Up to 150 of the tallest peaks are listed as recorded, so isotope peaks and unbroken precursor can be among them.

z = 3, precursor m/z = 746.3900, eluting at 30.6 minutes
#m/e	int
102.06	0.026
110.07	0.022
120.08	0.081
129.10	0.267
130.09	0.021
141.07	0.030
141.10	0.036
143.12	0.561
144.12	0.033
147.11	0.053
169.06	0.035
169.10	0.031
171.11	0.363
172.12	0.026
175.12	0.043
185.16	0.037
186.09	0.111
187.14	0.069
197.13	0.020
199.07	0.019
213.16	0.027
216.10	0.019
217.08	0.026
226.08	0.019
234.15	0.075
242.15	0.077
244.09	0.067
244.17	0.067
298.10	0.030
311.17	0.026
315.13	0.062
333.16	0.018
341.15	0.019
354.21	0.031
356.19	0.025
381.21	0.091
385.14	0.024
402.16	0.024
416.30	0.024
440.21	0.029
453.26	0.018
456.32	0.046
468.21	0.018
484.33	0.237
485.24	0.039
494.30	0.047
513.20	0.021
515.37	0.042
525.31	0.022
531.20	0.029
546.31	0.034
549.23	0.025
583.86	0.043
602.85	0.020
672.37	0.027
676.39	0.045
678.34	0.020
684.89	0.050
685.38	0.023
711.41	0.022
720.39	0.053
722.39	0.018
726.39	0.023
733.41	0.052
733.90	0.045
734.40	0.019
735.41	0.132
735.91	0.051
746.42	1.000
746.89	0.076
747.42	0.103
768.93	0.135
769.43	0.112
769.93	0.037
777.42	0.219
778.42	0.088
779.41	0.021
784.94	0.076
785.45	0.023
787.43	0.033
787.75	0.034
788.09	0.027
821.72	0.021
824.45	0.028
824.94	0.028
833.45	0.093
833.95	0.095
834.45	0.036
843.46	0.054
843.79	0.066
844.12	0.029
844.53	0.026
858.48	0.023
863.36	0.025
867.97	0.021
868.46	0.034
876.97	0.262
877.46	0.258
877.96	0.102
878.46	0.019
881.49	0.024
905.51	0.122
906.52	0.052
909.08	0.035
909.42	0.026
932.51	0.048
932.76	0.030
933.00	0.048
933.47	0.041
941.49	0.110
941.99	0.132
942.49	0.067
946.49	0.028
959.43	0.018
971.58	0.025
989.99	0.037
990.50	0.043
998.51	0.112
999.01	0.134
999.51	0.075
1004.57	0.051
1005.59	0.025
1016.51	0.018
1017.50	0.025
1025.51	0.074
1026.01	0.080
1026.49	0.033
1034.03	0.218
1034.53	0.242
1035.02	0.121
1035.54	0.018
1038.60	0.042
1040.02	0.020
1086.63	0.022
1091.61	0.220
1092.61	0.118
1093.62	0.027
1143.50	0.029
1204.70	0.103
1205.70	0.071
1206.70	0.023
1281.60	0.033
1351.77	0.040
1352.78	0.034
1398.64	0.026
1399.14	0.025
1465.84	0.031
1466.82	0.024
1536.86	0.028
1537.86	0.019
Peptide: AVANESEANFISVKGPEIFSK [99%]
Mods: none | Formula: C100H157N25O33 | Monoisotopic mass: 2236.1376 Da | Error: +4.7 ppm | Intensity explained: 61% | Source protein: CDC48 cell division cycle protein family member (MMP0176, Q6M0U2) | Species: Methanococcus maripaludis | Neutral mass: 2236.148 Da | Residues the ladder does not order: A1-V2, S12-V13, P16-E17
Explained peaks: 102.06 Imm-E, 120.08 Imm-F, 129.10 y1-H2O, 130.09 y1-NH3, 143.12 a2, 144.12 a2 M+1, 147.11 y1, 171.11 b2, 172.12 b2 M+1, 186.09 internal AN, 199.07 internal ES-H2O, 216.10 internal NE-CO, 217.08 internal ES, 226.08 internal NE-H2O, 234.15 y2, 242.15 b3, 244.09 internal NE, 315.13 internal ANE, 333.16 internal ANF, 356.19 b4, 381.21 y3, 402.16 internal ANES, 453.26 y8(2+), 468.21 b5-NH3, 485.24 b5, 494.30 y4, 546.31 y10(2+), 602.85 y11(2+), 676.39 y12(2+), 720.39 y6, 733.41 y13(2+), 768.93 y14(2+), 769.43 y14(2+) M+1, 769.93 y14(2+) M+2, 777.42 y7, 778.42 y7 M+1, 824.45 y15-H2O(2+), 833.45 y15(2+), 833.95 y15(2+) M+1, 834.45 y15(2+) M+2, 867.97 y16-H2O(2+), 868.46 y16-NH3(2+), 876.97 y16(2+), 877.46 y16(2+) M+1, 877.96 y16(2+) M+2, 878.46 y16(2+) M+3, 905.51 y8, 906.52 y8 M+1, 941.49 y17(2+), 941.99 y17(2+) M+1, 942.49 y17(2+) M+2, 989.99 y18-NH3(2+), 998.51 y18(2+), 999.01 y18(2+) M+1, 999.51 y18(2+) M+2, 1025.51 y19-NH3(2+), 1026.01 y19-NH3(2+) M+1, 1034.03 y19(2+), 1034.53 y19(2+) M+1, 1035.02 y19(2+) M+2, 1091.61 y10, 1092.61 y10 M+1, 1093.62 y10 M+2, 1204.70 y11, 1205.70 y11 M+1, 1206.70 y11 M+2, 1351.77 y12, 1352.78 y12 M+1, 1536.86 y14, 1537.86 y14 M+1

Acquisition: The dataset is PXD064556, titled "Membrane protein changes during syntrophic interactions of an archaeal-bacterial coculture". Organisms in this study: Nitratidesulfovibrio vulgaris str. Hildenborough and Methanococcus maripaludis S2. Recorded for this sample: treatment: monoculture; material: whole cells; medium: CCMA medium, anaerobic, 37 °C; time: stationary phase. For digestion, trypsin was used. Peptides were fragmented with HCD and the spectra were recorded on Orbitrap Exploris 480.